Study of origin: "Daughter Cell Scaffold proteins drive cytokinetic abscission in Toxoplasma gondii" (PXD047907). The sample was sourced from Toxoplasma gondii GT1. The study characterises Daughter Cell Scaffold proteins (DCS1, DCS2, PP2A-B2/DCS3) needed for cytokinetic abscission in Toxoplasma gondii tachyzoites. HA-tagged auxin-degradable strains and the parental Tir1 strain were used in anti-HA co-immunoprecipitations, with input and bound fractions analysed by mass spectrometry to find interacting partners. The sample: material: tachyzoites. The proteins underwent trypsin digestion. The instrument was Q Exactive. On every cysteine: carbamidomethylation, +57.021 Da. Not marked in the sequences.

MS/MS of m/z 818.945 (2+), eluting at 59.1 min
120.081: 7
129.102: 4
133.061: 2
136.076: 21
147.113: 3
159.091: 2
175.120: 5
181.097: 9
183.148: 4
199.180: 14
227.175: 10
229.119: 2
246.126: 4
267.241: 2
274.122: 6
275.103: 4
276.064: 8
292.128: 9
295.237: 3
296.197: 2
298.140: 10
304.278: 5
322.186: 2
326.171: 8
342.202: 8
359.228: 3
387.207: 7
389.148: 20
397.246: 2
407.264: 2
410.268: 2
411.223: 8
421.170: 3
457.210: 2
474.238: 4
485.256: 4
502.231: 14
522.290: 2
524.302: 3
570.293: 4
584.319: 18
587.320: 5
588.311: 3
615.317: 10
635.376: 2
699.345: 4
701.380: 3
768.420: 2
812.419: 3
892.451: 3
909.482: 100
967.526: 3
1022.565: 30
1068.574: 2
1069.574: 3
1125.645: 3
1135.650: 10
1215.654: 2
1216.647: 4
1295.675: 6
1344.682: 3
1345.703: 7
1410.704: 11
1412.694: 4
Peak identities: {"175.120": "y1+", "322.186": "y2+", "584.319": "y4+", "699.345": "y5+", "909.482": "y7+", "1022.565": "y8+", "1135.650": "y9+", "1295.675": "y10+", "1410.704": "y11+", "227.175": "b2+", "342.202": "b3+", "502.231": "b4+", "615.317": "b5+", "892.451": "y7-NH3+", "199.180": "a2+", "474.238": "a4+", "587.320": "a5+", "229.119": "int. LD", "246.126": "int. CL-CO", "274.122": "int. CL", "276.064": "int. DC", "326.171": "int. PLD", "387.207": "int. CLL", "389.148": "int. LDC", "120.081": "immonium F", "136.076": "immonium Y"}
Proposed peptide: LLDCLLPLDVYFR (prob. 0.99)
Modified residues: only the fixed ones | Chemical formula: C77H121N17O20S | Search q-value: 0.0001 | Protein: OB-fold nucleic acid binding domain-containing protein (TGGT1_203170, S7W3V1) | Location: 634-646
Likely co-fragmented peptide: YQEFTSLMLDFLK/2 at m/z 817.91, with y1+ 147.113, b2+ 292.128, y3+ 407.264, b3+ 421.170, y4+ 522.290, y5+ 635.376